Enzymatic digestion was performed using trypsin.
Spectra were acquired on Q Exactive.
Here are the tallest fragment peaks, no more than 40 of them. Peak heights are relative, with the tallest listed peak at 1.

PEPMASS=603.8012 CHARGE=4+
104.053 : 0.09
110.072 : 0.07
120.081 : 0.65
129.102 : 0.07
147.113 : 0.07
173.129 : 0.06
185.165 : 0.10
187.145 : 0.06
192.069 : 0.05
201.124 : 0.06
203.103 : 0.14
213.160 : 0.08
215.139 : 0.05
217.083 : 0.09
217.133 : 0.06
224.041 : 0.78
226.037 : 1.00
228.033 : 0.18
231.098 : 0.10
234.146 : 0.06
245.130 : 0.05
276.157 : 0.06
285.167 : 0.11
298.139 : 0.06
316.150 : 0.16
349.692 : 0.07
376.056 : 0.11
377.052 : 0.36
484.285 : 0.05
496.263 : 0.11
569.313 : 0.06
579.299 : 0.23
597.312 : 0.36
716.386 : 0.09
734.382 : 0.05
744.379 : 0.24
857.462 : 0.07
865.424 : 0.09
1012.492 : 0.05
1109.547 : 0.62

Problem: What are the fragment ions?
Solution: 147.11 is y(1); 234.15 is y(2); 484.29 is y(4); 734.38 is y(6); 865.42 is y(7); 1012.49 is y(8); 1109.55 is y(9); 285.17 is b(3); 496.26 is b(5); 597.31 is b(6); 744.38 is b(7); 857.46 is b(8); 129.10 is y(1)-H2O; 579.30 is b(6)-H2O; 569.31 is a(6); 716.39 is a(7); 173.13 is VT-CO internal; 185.17 is IV-CO internal; 201.12 is VT internal; 213.16 is IV internal; 217.08 is TD internal; 217.13 is PF-CO internal; 245.13 is PF internal; 298.14 is VTD-H2O internal; 316.15 is VTD internal; 104.05 is Imm-M; 110.07 is Imm-H; 120.08 is Imm-F

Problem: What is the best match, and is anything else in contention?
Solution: RGAPNTFIVTDMPFMSYHLSK - 99%

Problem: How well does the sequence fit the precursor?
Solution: Using the theoretical m/z of 603.8014, one obtains an error of -0.4 ppm.

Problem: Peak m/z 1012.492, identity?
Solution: m/z 1012.492 is labelled y(8), which refers to the last 8 residues (FMSYHLSK), charge 1+.